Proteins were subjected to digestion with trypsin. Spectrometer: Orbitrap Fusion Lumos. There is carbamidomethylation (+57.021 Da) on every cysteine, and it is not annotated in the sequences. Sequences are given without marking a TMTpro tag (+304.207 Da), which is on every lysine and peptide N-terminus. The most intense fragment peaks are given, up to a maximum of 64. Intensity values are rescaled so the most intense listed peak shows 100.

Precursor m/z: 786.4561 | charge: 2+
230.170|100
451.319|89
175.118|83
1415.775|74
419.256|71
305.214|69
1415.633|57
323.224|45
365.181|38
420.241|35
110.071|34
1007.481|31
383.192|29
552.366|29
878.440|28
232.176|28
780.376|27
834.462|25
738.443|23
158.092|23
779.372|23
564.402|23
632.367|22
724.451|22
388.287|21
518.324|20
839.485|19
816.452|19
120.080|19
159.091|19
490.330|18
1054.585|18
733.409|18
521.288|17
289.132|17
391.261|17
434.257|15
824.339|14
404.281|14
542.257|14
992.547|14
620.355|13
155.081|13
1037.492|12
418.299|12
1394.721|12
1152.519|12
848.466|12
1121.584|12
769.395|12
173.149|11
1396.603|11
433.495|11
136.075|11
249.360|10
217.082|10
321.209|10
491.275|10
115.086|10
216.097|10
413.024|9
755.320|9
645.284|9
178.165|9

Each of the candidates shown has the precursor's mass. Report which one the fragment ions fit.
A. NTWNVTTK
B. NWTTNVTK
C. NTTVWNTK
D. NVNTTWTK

Best fit: D

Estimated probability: 99%
Ion assignments: [(451.319, "y1 +K"), (552.366, "y2 +T"), (738.443, "y3 +W"), (839.485, "y4 +T"), (1054.585, "y6 +NT"), (419.256, "b1 +N"), (518.324, "b2 +V"), (632.367, "b3 +N"), (733.409, "b4 +T"), (834.462, "b5 +T"), (1121.584, "b7 +WT"), (816.452, "b5-H2O"), (391.261, "a1"), (490.330, "a2"), (159.091, "imm W"), (305.214, "intact tag")]